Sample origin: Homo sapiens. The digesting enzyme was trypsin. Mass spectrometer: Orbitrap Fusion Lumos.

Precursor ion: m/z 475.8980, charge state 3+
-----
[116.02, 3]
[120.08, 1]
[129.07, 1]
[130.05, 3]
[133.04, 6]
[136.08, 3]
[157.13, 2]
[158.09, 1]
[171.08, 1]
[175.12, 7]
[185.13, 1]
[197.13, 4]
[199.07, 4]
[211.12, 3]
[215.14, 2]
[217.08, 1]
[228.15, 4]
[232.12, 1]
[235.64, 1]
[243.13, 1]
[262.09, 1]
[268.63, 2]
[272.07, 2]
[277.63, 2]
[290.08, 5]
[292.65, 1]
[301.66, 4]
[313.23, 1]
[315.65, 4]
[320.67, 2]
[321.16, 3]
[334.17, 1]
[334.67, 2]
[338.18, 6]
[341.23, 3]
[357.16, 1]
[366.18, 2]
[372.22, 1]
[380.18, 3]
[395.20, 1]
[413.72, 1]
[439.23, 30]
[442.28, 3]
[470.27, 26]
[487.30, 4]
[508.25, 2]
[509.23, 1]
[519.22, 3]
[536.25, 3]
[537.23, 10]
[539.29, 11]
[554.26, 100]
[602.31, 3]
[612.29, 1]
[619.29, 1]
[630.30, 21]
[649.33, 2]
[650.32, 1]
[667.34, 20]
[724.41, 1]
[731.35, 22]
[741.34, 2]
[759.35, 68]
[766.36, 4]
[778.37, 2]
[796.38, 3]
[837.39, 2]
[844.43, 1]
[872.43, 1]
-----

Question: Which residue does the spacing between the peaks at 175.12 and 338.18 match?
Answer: The interval measures 163.06 and matches tyrosine (Y), residue mass 163.06.

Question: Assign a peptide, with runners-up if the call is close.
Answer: ARLEC(cam)EIN(deam)TYR
Probability correct: 0.99
Other candidates: n/a

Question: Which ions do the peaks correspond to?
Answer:
133.04  C(cam) immonium
136.08  Y immonium
158.09  y1-NH3+
175.12  y1+
199.07  int N(deam)T-H2O
211.12  b2-NH3+
215.14  int LE-CO
217.08  int N(deam)T
228.15  b2+
235.64  b4++
243.13  int LE
262.09  int EC(cam)-CO
268.63  y4-H2O++
272.07  int EC(cam)-H2O
277.63  y4++
290.08  int EC(cam)
313.23  a3+
315.65  b5++
321.16  y2-NH3+
334.17  y5++
338.18  y2+
341.23  b3+
380.18  b6++
439.23  y3+
442.28  a4+
470.27  b4+
536.25  y4-H2O+
537.23  y4-NH3+
554.26  y4+
602.31  a5+
612.29  b5-H2O+
630.30  b5+
649.33  y5-H2O+
667.34  y5+
731.35  a6+
741.34  b6-H2O+
759.35  b6+
778.37  y6-H2O+
796.38  y6+
844.43  a7+
872.43  b7+

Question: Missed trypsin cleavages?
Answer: 1 left uncut: after R2.

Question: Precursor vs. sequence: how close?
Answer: The m/z calculates to 475.8979, so the error is +0.2 ppm.